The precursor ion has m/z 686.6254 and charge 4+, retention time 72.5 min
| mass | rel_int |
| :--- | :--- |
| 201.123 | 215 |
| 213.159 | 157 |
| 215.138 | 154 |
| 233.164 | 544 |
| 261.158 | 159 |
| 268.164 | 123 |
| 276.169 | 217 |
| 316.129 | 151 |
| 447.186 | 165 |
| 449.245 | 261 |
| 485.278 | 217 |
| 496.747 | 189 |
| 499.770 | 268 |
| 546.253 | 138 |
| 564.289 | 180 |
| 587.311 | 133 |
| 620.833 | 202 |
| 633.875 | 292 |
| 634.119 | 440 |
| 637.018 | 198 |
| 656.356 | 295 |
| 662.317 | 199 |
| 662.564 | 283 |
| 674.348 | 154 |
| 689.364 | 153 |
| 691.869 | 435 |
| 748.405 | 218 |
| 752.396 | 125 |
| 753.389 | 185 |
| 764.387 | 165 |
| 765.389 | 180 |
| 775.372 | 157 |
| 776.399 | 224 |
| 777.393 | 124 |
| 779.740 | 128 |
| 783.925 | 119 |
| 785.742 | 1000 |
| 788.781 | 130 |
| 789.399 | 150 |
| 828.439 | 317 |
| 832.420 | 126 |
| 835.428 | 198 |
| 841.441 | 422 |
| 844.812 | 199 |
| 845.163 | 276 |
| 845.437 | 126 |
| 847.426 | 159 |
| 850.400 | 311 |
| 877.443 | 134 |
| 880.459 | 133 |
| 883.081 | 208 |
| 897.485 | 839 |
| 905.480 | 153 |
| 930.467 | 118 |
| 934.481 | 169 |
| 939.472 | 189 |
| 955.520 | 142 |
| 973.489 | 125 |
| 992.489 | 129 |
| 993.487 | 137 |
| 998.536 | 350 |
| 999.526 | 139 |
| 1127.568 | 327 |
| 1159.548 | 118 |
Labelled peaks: 587.311 (y5) | 897.485 (y8) | 449.245 (y8^2) | 998.536 (y9) | 499.770 (y9^2) | 1127.568 (y10) | 564.289 (y10^2) | 620.833 (y11^2) | 656.356 (y12^2) | 691.869 (y13^2) | 748.405 (y14^2) | 783.925 (y15^2) | 841.441 (y16^2) | 905.480 (y17^2) | 637.018 (y18^3) | 753.389 (y21^3) | 785.742 (y22^3) | 828.439 (y23^3) | 261.158 (b2) | 835.428 (b7) | 880.459 (y8-NH3) | 233.164 (a2) | 276.169 (internal FK) | 447.186 (internal PSFD) | 546.253 (internal PSFDV) | 674.348 (internal PSFDVK)
Best candidate: LFKPSFDVKDALAALETPGRPSQQK 99%
Formula: C124H199N33O37
Theoretical neutral mass: 2742.4705 Da
Error: +0.7 ppm
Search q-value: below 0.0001
Protein match: DNA topoisomerase 2-binding protein 1 (TOPBP1, Q92547)
Organism: Homo sapiens

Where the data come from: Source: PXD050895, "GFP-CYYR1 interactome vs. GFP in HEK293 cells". This sample is of Homo sapiens origin. Sample conditions: strain: HEK293; material: cell lysate; extract: GFP-Trap affinity pull-down. Proteins were proteolysed with trypsin. Instrument: Q Exactive HF-X, HCD.